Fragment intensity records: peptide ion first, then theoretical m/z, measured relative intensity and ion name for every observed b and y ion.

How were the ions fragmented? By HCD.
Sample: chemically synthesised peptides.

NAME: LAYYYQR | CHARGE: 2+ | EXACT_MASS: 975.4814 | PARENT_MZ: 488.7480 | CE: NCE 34
# Ion m/z | Rel. Int. | ion
175.119 | 56 | y1
185.128 | 24 | b2
303.178 | 7 | y2
348.192 | 3 | b3
396.687 | 1 | y5++
466.241 | 49 | y3
511.255 | 1 | b4
629.304 | 65 | y4
792.367 | 100 | y5
863.405 | 57 | y6

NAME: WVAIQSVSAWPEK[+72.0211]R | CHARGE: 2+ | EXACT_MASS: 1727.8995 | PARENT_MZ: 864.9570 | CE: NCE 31
# Ion m/z | Rel. Int. | ion
175.119 | 24 | y1
286.155 | 100 | b2
357.192 | 95 | b3
375.235 | 33 | y2
470.276 | 15 | b4
473.243 | 1 | y7++
504.278 | 3 | y3
566.293 | 2 | y9++
598.335 | 8 | b5
601.330 | 90 | y4
630.323 | 3 | y10++
722.383 | 1 | y12++
784.435 | 2 | b7
787.410 | 39 | y5
858.447 | 24 | y6
942.504 | 2 | b9
945.479 | 75 | y7
1044.547 | 26 | y8
1128.584 | 1 | b10
1131.579 | 58 | y9
1259.638 | 71 | y10
1372.722 | 18 | y11
1443.759 | 37 | y12
1542.828 | 6 | y13
1554.795 | 2 | b13

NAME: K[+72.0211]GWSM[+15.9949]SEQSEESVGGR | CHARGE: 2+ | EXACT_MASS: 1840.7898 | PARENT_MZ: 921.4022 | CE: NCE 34
# Ion m/z | Rel. Int. | ion
175.119 | 49 | y1
232.140 | 12 | y2
258.145 | 78 | b2
289.162 | 84 | y3
388.230 | 22 | y4
444.224 | 94 | b3
475.262 | 60 | y5
531.256 | 19 | b4
604.305 | 41 | y6
678.292 | 6 | b5
733.348 | 31 | y7
820.380 | 68 | y8
948.438 | 54 | y9
1077.481 | 40 | y10
1164.513 | 100 | y11
1311.548 | 20 | y12
1398.580 | 37 | y13
1641.681 | 5 | y15

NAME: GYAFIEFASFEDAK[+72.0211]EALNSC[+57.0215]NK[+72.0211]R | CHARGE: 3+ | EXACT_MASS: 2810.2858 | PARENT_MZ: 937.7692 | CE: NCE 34
# Ion m/z | Rel. Int. | ion
175.119 | 70 | y1
221.092 | 78 | b2
292.129 | 100 | b3
375.235 | 20 | y2
439.198 | 29 | b4
489.278 | 37 | y3
552.282 | 12 | b5
681.324 | 12 | b6
717.854 | 25 | y11++
828.393 | 12 | b7
889.401 | 6 | b15++
899.430 | 13 | b8

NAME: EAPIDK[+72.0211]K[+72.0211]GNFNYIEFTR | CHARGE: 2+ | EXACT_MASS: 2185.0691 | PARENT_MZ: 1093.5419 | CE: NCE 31
# Ion m/z | Rel. Int. | ion
175.119 | 35 | y1
201.087 | 11 | b2
276.167 | 22 | y2
298.140 | 13 | b3
411.224 | 4 | b4
423.235 | 40 | y3
526.251 | 3 | b5
552.278 | 53 | y4
602.293 | 4 | y9++
665.362 | 31 | y5
730.862 | 8 | y11++
828.425 | 26 | y6
830.920 | 3 | y12++
888.434 | 9 | y13++
926.483 | 10 | b7
942.468 | 34 | y7
944.976 | 2 | y14++
983.504 | 2 | b8
993.502 | 60 | y15++
1089.536 | 20 | y8
1203.579 | 21 | y9
1260.601 | 100 | y10
1460.717 | 37 | y11
1660.833 | 8 | y12
1775.860 | 18 | y13
1985.997 | 1 | y15

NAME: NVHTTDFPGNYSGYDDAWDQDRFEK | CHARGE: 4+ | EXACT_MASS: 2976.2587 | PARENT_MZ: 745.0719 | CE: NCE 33
# Ion m/z | Rel. Int. | ion
147.113 | 38 | y1
214.119 | 3 | b2
276.155 | 5 | y2
334.654 | 4 | b6++
351.178 | 25 | b3
408.188 | 6 | b7++
423.224 | 8 | y3
452.225 | 19 | b4
469.222 | 4 | y7++
485.225 | 3 | b9++
562.262 | 5 | y8++
579.325 | 24 | y4
597.781 | 10 | y9++
655.294 | 20 | y10++
668.300 | 72 | b6
694.352 | 14 | y5
712.807 | 17 | y11++
794.339 | 21 | y12++
815.368 | 100 | b7
822.410 | 41 | y6
822.850 | 61 | y13++
866.366 | 90 | y14++
937.437 | 51 | y7
947.898 | 23 | y15++
969.442 | 17 | b9
1004.919 | 5 | y16++
1081.956 | 9 | y18++
1083.485 | 33 | b10
1123.517 | 39 | y8
1194.554 | 30 | y9
1309.581 | 18 | y10
1424.608 | 15 | y11
1644.693 | 7 | y13

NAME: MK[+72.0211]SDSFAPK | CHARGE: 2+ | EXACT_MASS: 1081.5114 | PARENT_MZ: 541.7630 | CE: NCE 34
# Ion m/z | Rel. Int. | ion
147.113 | 24 | y1
244.166 | 100 | y2
315.203 | 20 | y3
332.164 | 23 | b2
419.196 | 7 | b3
462.271 | 2 | y4
476.243 | 9 | y8++
534.223 | 3 | b4
549.303 | 15 | y5
621.255 | 3 | b5
664.330 | 8 | y6
751.362 | 91 | y7
768.323 | 2 | b6
839.360 | 3 | b7
951.478 | 36 | y8

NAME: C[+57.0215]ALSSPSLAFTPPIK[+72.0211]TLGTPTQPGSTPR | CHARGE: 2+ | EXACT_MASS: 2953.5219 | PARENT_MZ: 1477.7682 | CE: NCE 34
# Ion m/z | Rel. Int. | ion
175.119 | 19 | y1
272.172 | 13 | y2
614.326 | 58 | y6
910.499 | 33 | y17++
940.485 | 81 | y9
1098.554 | 32 | y11
1211.638 | 16 | y12
1312.686 | 29 | y13
1819.991 | 100 | y17
1921.039 | 19 | y18

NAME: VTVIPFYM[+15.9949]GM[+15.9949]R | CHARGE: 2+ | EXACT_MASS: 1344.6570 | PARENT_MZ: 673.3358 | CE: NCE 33
# Ion m/z | Rel. Int. | ion
175.119 | 25 | y1
201.123 | 40 | b2
300.192 | 30 | b3
379.176 | 4 | y3
413.276 | 6 | b4
467.202 | 53 | y7++
523.744 | 4 | y8++
526.211 | 4 | y4
689.275 | 12 | y5
836.343 | 10 | y6
933.396 | 100 | y7
1046.480 | 10 | y8
1145.548 | 2 | y9

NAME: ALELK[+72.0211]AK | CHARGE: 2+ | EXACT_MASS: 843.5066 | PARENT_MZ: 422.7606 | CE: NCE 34
# Ion m/z | Rel. Int. | ion
147.113 | 30 | y1
185.128 | 50 | b2
218.150 | 39 | y2
314.171 | 6 | b3
418.266 | 71 | y3
531.350 | 58 | y4
660.393 | 100 | y5
773.477 | 10 | y6